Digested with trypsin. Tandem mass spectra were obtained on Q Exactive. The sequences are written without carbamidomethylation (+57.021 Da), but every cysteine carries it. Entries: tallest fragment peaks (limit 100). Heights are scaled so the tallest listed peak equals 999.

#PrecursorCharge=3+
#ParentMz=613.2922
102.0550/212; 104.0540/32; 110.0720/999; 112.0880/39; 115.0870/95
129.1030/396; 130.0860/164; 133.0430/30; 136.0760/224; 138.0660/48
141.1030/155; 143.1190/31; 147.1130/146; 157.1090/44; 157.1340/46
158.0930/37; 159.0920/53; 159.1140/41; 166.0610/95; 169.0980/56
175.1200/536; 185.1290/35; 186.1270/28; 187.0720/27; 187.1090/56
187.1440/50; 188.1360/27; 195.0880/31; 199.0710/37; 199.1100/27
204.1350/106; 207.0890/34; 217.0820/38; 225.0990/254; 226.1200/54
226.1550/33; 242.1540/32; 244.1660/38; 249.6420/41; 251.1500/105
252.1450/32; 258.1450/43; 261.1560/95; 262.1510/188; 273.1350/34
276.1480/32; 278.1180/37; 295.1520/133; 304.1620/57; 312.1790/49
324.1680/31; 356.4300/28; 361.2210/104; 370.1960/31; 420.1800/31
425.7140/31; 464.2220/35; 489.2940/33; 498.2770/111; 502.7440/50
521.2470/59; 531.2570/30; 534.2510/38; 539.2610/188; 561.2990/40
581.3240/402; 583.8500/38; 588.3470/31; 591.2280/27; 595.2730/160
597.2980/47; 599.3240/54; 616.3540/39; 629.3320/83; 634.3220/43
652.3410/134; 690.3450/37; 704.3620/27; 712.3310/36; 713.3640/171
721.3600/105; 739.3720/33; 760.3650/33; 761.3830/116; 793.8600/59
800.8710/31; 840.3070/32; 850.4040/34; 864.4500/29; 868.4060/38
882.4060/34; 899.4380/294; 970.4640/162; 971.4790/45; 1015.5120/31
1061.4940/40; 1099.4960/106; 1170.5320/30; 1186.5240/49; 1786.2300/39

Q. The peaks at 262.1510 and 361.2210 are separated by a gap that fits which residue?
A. The peaks are 99.0700 apart, matching valine (V) with residue mass 99.0684.

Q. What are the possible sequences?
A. HSVASGLSEAGENTHVSR
Probability correct: 90%
Could also be: none in contention

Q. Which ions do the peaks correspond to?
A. y1 = 175.1200, y2 = 262.1510, y3 = 361.2210, y4 = 498.2770, y4^2+ = 249.6420, y5 = 599.3240, y6 = 713.3640, y8 = 899.4380, y9 = 970.4640, y10 = 1099.4960, y11 = 1186.5240, b2 = 225.0990, b3 = 324.1680, b6 = 539.2610, b7 = 652.3410, b8 = 739.3720, b8^2+ = 370.1960, b9 = 868.4060, y1-H2O = 157.1090, y1-NH3 = 158.0930, y5-H2O = 581.3240, y8-NH3 = 882.4060, b2-H2O = 207.0890, b5-H2O = 464.2220, b6-H2O = 521.2470, b7-H2O = 634.3220, b8-H2O = 721.3600, b9-H2O = 850.4040, b9-H2O^2+ = 425.7140, int SV-CO = 159.1140, int SV-H2O = 169.0980, int GE = 187.0720, int SV = 187.1090, int SE-H2O = 199.0710, int SE = 217.0820, int SVA = 258.1450, imm E = 102.0550, imm H = 110.0720, imm R-NH3 = 112.0880

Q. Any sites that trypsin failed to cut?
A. Missed cleavages: none.

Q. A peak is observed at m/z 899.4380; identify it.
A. m/z: 899.4380 | Ion: y8 | Description: the last 8 residues (GENTHVSR), charge 1+

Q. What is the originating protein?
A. non-specific serine/threonine protein kinase (prk-10, Q7RVR5), residues 636 to 653.

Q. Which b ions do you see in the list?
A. b2, b3, b6, b7, b8 and b9.